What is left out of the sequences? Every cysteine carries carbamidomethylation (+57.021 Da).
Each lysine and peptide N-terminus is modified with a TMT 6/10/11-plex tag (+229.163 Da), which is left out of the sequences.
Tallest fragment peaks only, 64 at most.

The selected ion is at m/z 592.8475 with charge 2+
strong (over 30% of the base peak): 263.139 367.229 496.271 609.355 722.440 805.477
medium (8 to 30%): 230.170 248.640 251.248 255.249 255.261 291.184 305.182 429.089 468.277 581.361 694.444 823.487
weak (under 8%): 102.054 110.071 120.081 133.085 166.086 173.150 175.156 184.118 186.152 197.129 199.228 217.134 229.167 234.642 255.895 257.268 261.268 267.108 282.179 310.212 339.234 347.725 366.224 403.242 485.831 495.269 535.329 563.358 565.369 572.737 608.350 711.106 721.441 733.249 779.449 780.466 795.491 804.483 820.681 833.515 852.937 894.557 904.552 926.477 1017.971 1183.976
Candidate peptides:
#1 HELLTVPF (prob. 0.99)
Molecular formula: C54[13C]4H90N11[15N]O14 | Calculated monoisotopic mass: 1183.6804 Da | Mass error: +0.0 ppm | Matched intensity: 74% | Bonds covered: 7 of 7 | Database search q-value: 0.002 | Precursor neutral mass: 1183.680 Da
Fragment annotation: 166.086: y1 | 263.139: y2 | 367.229: b1 | 496.271: b2 | 609.355: b3 | 722.440: b4 | 823.487: b5 | 805.477: b5-H2O | 403.242: b5-H2O²⁺ | 904.552: b6-H2O | 339.234: a1 | 468.277: a2 | 581.361: a3 | 694.444: a4 | 795.491: a5 | 197.129: int VP | 102.054: immonium E | 110.071: immonium H | 120.081: immonium F | 230.170: intact tag

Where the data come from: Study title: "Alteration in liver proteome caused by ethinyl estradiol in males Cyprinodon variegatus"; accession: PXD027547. The sample analysed here came from Cyprinodon variegatus. Recorded for this sample: run type: fraction series; material: liver; sex: male; TMT mix: 5 ethinyl estradiol 100 ng/L pools and 5 solvent control (DMSO) pools; time: 7 days exposure. Enzyme used for proteolysis: trypsin. Acquisition instrument: LTQ Orbitrap Elite.